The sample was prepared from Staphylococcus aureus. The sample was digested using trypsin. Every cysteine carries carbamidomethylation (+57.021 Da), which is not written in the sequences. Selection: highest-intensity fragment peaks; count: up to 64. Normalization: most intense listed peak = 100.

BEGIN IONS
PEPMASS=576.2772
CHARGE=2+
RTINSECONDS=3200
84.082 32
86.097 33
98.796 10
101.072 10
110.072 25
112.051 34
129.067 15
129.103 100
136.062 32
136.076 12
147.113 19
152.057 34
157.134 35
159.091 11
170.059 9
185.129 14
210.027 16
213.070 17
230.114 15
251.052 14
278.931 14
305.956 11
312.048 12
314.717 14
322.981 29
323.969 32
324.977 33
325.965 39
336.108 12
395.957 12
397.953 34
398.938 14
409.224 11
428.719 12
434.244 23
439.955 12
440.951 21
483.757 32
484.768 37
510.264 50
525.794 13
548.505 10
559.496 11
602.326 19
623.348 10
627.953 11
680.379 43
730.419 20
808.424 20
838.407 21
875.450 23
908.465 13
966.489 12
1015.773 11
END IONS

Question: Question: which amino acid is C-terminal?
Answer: R, that is, arginine.

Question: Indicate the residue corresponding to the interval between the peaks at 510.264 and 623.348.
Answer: gap=113.084; residue=leucine or isoleucine (L/I); residue mass=113.084

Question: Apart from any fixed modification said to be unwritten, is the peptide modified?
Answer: No.

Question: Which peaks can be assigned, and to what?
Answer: 86.10 is imm L/I | 101.07 is a2 | 129.07 is b2 | 136.08 is imm Y | 409.22 is y3 | 510.26 is y4 | 623.35 is y5 | 680.38 is y6 | 908.47 is y9

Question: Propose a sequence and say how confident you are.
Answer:
1) AGDGGNGITAYR, 99%